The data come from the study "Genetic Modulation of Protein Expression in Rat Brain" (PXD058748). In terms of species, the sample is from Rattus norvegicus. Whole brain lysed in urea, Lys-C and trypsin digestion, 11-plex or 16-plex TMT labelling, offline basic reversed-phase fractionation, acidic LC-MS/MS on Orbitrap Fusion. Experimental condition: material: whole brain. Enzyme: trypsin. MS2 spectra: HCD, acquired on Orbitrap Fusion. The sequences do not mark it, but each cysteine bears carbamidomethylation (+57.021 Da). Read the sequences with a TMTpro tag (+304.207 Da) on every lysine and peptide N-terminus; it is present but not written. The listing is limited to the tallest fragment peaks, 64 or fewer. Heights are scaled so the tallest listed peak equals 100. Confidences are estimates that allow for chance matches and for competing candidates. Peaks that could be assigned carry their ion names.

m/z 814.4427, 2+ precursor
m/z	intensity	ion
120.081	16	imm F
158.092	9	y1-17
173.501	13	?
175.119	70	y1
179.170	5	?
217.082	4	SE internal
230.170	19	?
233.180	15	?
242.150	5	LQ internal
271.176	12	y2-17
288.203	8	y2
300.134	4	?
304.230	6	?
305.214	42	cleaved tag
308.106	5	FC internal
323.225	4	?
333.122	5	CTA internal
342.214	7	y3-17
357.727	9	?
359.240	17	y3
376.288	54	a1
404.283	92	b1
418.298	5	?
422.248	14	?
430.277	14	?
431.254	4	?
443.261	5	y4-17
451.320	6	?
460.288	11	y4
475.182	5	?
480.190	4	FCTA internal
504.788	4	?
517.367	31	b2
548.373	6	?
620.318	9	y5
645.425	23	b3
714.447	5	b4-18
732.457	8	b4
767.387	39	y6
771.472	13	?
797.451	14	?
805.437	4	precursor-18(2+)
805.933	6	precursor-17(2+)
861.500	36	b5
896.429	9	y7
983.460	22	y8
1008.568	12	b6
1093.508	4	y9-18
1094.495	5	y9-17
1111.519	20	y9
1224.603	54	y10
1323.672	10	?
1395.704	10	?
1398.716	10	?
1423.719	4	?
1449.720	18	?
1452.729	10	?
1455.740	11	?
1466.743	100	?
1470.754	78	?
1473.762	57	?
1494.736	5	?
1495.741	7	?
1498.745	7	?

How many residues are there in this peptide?
The peptide is 11 residues long.

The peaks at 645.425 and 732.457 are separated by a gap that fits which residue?
The distance between the peaks is 87.032, which fits the residue mass of serine (S), 87.032.

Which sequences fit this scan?
VLQSEFCTAIR, probability 0.99

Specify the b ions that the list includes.
b1, b2, b3, b4, b5 and b6.